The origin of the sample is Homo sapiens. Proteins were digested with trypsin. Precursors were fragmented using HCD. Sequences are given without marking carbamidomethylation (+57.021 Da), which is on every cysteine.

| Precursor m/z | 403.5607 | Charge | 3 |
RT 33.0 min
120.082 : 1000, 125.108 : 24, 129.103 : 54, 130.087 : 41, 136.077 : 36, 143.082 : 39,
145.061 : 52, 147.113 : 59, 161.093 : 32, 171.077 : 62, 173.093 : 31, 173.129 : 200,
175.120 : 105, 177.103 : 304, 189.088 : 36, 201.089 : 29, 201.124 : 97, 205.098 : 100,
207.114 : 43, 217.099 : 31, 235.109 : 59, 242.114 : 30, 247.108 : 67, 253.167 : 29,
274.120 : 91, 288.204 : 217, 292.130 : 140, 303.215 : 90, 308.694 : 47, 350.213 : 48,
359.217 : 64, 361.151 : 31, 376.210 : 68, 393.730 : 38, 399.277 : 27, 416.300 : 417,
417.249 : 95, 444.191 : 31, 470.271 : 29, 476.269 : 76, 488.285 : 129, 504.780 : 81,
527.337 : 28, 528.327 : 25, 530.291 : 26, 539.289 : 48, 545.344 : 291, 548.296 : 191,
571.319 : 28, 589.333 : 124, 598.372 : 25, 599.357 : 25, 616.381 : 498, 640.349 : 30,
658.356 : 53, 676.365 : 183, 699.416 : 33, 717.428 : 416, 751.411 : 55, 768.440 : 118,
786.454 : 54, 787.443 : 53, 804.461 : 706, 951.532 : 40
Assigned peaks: immonium F = 120.082, y1-H2O = 129.103, y1-NH3 = 130.087, internal-SG = 145.061, y1 = 147.113, internal-ST-CO = 161.093, internal-ST-H2O = 171.077, internal-TA = 173.093, a2 = 173.129, internal-GF-CO = 177.103, internal-ST = 189.088, internal-AE = 201.089, b2 = 201.124, internal-GF = 205.098, internal-FS-CO = 207.114, internal-FS-H2O = 217.099, internal-FS = 235.109, internal-SGF-H2O = 274.120, internal-SGF = 292.130, y2 = 303.215, y5^2+ = 308.694, y6-H2O^2+ = 350.213, y6^2+ = 359.217, y7-H2O^2+ = 393.730, y3-NH3 = 399.277, y3 = 416.300, internal-AEIR = 470.271, y8^2+ = 476.269, y9^2+ = 504.780, y4-H2O = 527.337, y10-H2O^2+ = 539.289, y4 = 545.344, y10^2+ = 548.296, y5-H2O = 598.372, y5-NH3 = 599.357, y5 = 616.381, y6-H2O = 699.416, y6 = 717.428, y7-H2O = 786.454, y7 = 804.461, y8 = 951.532
Best match: ISGFSTAEIRK
Chance of being right: 99%
Formula: C53H89N15O17 | Monoisotopic mass: 1207.6561 Da | Precursor error: +3.5 ppm | Intensity explained: 78% | Bonds covered: 10 of 10 | Source protein: Intraflagellar transport protein 81 homolog (IFT81, Q8WYA0) | Neutral mass: 1207.660 Da